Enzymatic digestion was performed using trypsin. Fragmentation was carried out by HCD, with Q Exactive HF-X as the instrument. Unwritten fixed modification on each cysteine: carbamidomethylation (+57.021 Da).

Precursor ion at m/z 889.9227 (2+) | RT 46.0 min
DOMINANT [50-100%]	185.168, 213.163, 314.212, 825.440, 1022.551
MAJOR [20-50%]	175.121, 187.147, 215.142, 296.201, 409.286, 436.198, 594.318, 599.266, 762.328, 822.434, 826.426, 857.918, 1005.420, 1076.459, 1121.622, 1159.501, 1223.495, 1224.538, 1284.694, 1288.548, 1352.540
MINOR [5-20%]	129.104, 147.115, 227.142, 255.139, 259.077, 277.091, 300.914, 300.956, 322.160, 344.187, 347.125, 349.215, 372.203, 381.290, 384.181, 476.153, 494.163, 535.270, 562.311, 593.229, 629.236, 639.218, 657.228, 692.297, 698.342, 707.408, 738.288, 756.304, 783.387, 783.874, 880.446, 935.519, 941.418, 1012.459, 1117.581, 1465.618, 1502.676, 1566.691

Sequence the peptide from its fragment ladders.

Precursor m/z 889.9227 at 2+ works out to 1777.831 Da neutral mass.

The y-ion series, read from the C-terminus, with a start of 19.018 (water plus a proton):
y1 175.121: +156.103 = R
y2 322.160: +147.039 = M(+15.99)
y3 436.198: +114.038 = N
y4 599.266: +163.068 = Y
y5 762.328: +163.062 = Y
y7 1005.420: +243.092 = tentatively D + Q, or E + N, or G + W, order unknown
y8 1076.459: +71.039 = A
y9 1223.495: +147.036 = M(+15.99)
y10 1352.540: +129.045 = E
y11 1465.618: +113.078 = L/I
Remaining mass between the last y ion and MH+: 313.22 = an open gap

Series: b; read from: N-terminus; start: a proton (1.007):
b2 213.163: +212.156 = tentatively L/I + V, order unknown
b3 314.212: +101.049 = T

Partial sequence: (212.156 Da)TLEM(ox)A(243.092 Da)YYNM(ox)R. Each L may be isoleucine.

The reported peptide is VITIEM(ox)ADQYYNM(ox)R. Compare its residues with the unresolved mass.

The gap of 212.156 is VI, calculated 212.152.
The gap of 243.092 is DQ, calculated 243.086.
The whole peptide comes to 1777.802 Da, against 1777.831 measured.

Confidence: 99%
Fragment ions: 175.12 = y1 | 185.17 = a2 | 213.16 = b2 | 296.20 = b3-H2O | 314.21 = b3 | 322.16 = y2 | 344.19 = internal TIE | 372.20 = y3-CH4SO | 409.29 = b4-H2O | 436.20 = y3 | 535.27 = y4-CH4SO | 599.27 = y4 | 762.33 = y5 | 825.44 = b8-CH4SO | 857.92 = parent-CH4SO(2+) | 941.42 = y7-CH4SO | 1005.42 = y7 | 1012.46 = y8-CH4SO | 1076.46 = y8 | 1159.50 = y9-CH4SO | 1223.50 = y9 | 1288.55 = y10-CH4SO | 1352.54 = y10 | 1465.62 = y11 | 1502.68 = y12-CH4SO | 1566.69 = y12